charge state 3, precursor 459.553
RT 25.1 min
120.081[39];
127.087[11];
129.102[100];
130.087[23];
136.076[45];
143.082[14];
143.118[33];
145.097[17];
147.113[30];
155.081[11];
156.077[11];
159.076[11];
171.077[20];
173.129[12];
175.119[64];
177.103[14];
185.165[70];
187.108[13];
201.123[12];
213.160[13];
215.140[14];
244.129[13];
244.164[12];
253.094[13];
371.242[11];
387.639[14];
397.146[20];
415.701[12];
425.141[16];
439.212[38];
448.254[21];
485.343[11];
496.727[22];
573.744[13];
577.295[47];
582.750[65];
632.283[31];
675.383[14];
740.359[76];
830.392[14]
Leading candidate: IVGDDHYETATR
Reliability: 99%
PTMs: none
Formula: C58H89N17O22
Theoretical neutral mass: 1375.6368 Da
Intensity explained: 51%
Backbone bonds with an ion: 8 of 11
Observed mass: 1375.637 Da
Fragment annotation:
120.081[39] ?;
127.087[11] ?;
129.102[100] ?;
130.087[23] ?;
136.076[45] immonium Y;
143.082[14] ?;
143.118[33] ?;
145.097[17] ?;
147.113[30] ?;
155.081[11] ?;
156.077[11] ?;
159.076[11] ?;
171.077[20] ?;
173.129[12] ?;
175.119[64] y1;
177.103[14] ?;
185.165[70] a2;
187.108[13] ?;
201.123[12] ?;
213.160[13] b2;
215.140[14] ?;
244.129[13] ?;
244.164[12] ?;
253.094[13] DH internal;
371.242[11] ?;
387.639[14] ?;
397.146[20] ?;
415.701[12] ?;
425.141[16] GDDH internal;
439.212[38] y7++;
448.254[21] y4;
485.343[11] ?;
496.727[22] y8++;
573.744[13] y10-H2O++;
577.295[47] y5;
582.750[65] y10++;
632.283[31] y11++;
675.383[14] ?;
740.359[76] y6;
830.392[14] ?

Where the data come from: The sample was prepared from Sporothrix sp. Extracellular vesicles were isolated from two sporotrichosis agents, Sporothrix brasiliensis and Sporothrix schenckii, grown on solid medium, and their protein cargo was characterised by label-free proteomics to find shared and species-specific components. Three biological replicates per species were run, mostly in technical duplicate. Protein digestion was performed with trypsin. MS/MS on Orbitrap Exploris 480, fragmentation by HCD.